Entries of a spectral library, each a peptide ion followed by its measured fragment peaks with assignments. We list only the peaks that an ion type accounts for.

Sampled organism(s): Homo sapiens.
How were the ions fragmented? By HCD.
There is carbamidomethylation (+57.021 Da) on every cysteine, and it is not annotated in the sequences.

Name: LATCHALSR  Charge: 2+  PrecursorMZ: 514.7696
110.072 97 immonium H
112.088 10 immonium R-17
133.044 6 immonium C(cam)
157.134 60 a2
158.093 9 y1-17
175.119 89 y1
185.129 72 b2
209.105 9 int HA
262.152 16 y2
286.177 8 b3
375.235 15 y3
446.274 83 y4
583.336 100 y5
743.354 63 y6
844.414 89 y7
915.453 16 y8
P(correct): 0.99

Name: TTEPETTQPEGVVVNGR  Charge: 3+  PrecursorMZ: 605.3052
171.150 34 int VV-28
175.108 8 a2
185.093 12 b2-18
199.108 32 int EP-28
199.145 10 int VV
203.102 10 b2
227.104 53 int EP
232.141 6 y2
284.124 9 int PEG
314.138 10 b3-18
346.185 12 y3
383.191 6 int PEGV
411.190 7 b4-18
445.252 38 y4
463.755 44 y9(2+)
544.322 72 y5
557.260 13 int PETTQ
643.393 9 y6
700.411 88 y7
829.451 12 y8
926.506 100 y9
P(correct): 0.99

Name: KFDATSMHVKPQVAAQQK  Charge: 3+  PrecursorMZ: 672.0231
120.081 8 immonium F
129.102 100 y1-18
130.086 8 y1-17
147.113 14 y1
223.108 6 b4-17(2+)
242.150 10 int VAA
257.161 17 y2-18
258.145 15 y2-17
275.171 7 y2
325.186 11 int PQV
334.140 6 int FDA
385.219 14 y3-18
386.203 13 y3-17
391.197 7 b3
396.223 10 int PQVA
403.230 6 y3
435.245 8 y8(2+)
459.710 21 b8(2+)
467.259 7 int PQVAA
474.266 13 y4
545.304 15 y5
573.292 7 b10(2+)
644.373 18 y6
781.354 19 b7
806.414 9 b15(2+)
812.435 7 y15(2+)
852.462 9 y8-17
869.483 62 y8
869.948 14 y16(2+)
918.412 16 b8
943.483 12 y17(2+)
997.578 19 y9
1017.482 16 b9
1096.648 7 y10
P(correct): 0.99